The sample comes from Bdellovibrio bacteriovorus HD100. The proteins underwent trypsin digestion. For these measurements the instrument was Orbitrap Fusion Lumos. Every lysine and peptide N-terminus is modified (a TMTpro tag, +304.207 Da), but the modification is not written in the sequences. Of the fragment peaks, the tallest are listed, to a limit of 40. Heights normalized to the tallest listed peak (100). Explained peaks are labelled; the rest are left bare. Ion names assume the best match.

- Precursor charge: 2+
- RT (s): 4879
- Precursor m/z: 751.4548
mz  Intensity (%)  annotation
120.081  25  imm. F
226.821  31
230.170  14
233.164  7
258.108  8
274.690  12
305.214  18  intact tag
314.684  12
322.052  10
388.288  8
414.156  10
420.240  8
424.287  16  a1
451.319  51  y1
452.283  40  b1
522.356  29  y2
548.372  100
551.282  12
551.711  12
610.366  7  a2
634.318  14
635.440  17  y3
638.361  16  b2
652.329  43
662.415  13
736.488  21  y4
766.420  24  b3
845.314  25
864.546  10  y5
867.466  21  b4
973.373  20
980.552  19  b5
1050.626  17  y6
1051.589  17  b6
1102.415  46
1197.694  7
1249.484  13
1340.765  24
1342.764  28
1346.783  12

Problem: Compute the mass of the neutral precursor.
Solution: It is 1500.895 Da, since (m/z − 1.00728) × 2 gives that value.

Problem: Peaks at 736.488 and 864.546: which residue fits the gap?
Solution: The two peaks differ by 128.058; this matches glutamine (Q), residue mass 128.059.

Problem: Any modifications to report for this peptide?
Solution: No, there is none to report.

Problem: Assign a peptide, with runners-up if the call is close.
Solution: FWQTLAK
Confidence: 0.99
Runners-up: nothing close

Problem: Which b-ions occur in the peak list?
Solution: b1, b2, b3, b4, b5 and b6.

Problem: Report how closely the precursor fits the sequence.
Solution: Referenced to the computed m/z of 751.4548, the error is 0.0 ppm.

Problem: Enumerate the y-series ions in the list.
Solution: y1, y2, y3, y4, y5 and y6.